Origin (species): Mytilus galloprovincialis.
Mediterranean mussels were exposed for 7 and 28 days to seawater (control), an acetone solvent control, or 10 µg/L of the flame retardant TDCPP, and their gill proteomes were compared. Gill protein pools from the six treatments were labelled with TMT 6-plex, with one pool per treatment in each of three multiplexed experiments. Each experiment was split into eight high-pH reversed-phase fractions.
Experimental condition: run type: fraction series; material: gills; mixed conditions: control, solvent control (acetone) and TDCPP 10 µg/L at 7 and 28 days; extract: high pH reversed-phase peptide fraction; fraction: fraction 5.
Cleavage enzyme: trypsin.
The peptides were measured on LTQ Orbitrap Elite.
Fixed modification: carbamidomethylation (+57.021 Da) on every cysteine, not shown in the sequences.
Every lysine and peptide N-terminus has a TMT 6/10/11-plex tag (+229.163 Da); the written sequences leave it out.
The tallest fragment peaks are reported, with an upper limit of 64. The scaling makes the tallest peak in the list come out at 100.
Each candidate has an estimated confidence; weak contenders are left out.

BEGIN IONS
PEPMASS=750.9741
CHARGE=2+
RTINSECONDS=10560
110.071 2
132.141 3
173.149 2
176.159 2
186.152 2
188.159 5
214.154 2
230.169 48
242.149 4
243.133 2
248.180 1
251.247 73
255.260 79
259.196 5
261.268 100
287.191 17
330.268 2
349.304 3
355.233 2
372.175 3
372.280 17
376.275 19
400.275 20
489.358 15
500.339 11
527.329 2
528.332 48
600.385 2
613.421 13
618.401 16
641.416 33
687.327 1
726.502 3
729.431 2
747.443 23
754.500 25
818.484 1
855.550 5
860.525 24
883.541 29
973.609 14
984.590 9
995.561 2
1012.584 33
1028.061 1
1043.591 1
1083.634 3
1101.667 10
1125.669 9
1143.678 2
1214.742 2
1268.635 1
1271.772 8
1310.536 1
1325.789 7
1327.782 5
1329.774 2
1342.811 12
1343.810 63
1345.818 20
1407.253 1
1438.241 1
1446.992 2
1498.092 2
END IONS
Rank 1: GLQLLEELK
Confidence: 99%
Mods: only the fixed ones
Elemental formula: C63[13C]8H123N13[15N]2O19
Calculated monoisotopic mass: 1499.9329 Da
Share of listed intensity explained: 53%
Bond coverage: 8 of 8
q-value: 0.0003
Neutral mass: 1499.934 Da
Peak annotations: 214.154 [internal LQ-CO], 230.169 [tag ion], 242.149 [internal LQ], 243.133 [internal LE], 259.196 [a1], 287.191 [b1], 355.233 [internal LQL], 372.175 [internal LEE], 372.280 [a2], 376.275 [y1], 400.275 [b2], 489.358 [y2], 500.339 [a3], 528.332 [b3], 600.385 [y3-H2O], 613.421 [a4], 618.401 [y3], 641.416 [b4], 726.502 [a5], 729.431 [y4-H2O], 747.443 [y4], 754.500 [b5], 855.550 [a6], 860.525 [y5], 883.541 [b6], 973.609 [y6], 984.590 [a7], 995.561 [b7-NH3], 1012.584 [b7], 1101.667 [y7], 1125.669 [b8], 1214.742 [y8]